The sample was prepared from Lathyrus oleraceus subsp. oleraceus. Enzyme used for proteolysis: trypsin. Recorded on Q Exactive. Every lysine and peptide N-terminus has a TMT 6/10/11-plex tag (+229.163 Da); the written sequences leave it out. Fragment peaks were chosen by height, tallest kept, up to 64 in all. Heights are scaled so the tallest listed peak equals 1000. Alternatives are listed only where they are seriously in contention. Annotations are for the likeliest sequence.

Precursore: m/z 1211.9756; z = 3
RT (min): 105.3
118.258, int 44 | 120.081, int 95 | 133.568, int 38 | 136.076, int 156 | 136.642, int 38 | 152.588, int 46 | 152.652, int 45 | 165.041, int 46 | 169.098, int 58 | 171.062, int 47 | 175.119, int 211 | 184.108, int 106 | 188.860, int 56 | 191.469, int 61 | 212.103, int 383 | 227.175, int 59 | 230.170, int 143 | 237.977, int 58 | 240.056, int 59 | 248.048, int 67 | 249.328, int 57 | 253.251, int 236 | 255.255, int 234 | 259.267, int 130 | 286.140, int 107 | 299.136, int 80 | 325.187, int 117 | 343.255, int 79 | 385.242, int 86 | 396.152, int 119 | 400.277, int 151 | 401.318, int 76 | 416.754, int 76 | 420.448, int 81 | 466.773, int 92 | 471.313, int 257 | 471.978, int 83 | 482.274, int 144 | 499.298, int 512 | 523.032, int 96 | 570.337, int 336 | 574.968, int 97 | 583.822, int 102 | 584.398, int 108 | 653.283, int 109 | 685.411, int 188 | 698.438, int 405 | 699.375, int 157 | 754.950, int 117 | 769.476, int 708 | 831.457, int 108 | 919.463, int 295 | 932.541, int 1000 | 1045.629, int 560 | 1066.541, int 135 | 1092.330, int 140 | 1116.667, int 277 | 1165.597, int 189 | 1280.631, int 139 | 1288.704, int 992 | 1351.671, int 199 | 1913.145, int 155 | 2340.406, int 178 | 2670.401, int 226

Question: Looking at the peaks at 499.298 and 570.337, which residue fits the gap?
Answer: A gap of 71.039 fits alanine (A), residue mass 71.037.

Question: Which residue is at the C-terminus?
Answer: Arginine, i.e. R.

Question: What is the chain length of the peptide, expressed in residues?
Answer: Its length is 33 residues.

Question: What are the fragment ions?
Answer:
- 120.081: F immonium
- 136.076: Y immonium
- 169.098: int AP
- 175.119: y1
- 184.108: int PN-CO
- 212.103: int PN
- 227.175: int LL
- 230.170: cleaved tag
- 286.140: int VAD
- 299.136: int PNS
- 325.187: int PNL
- 343.255: b1
- 400.277: b2
- 471.313: b3
- 482.274: y4-NH3
- 499.298: y4
- 570.337: y5
- 584.398: b4
- 698.438: b5
- 699.375: y6
- 769.476: b6
- 919.463: y8
- 932.541: b7
- 1045.629: b8
- 1066.541: y9
- 1116.667: b9
- 1165.597: y10
- 1280.631: y11
- 1288.704: b11
- 1351.671: y12

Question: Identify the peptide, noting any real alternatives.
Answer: IGALNAYIAGDPNSNSAVLLVADVFGYEAPNLR
P(correct): 99%
Other contenders: nothing close

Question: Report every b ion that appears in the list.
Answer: b1, b2, b3, b4, b5, b6, b7, b8, b9 and b11.

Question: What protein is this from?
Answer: Dienelactone hydrolase domain-containing protein (KIW84_041101, A0A9D4XAN3, Pisum sativum), residues 25 to 57.

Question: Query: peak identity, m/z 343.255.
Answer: Assignment for m/z 343.255: b1, i.e. the first residue (I), charge 1+.

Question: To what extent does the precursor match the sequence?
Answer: Compared with the calculated m/z (1211.9753), the error amounts to +0.2 ppm.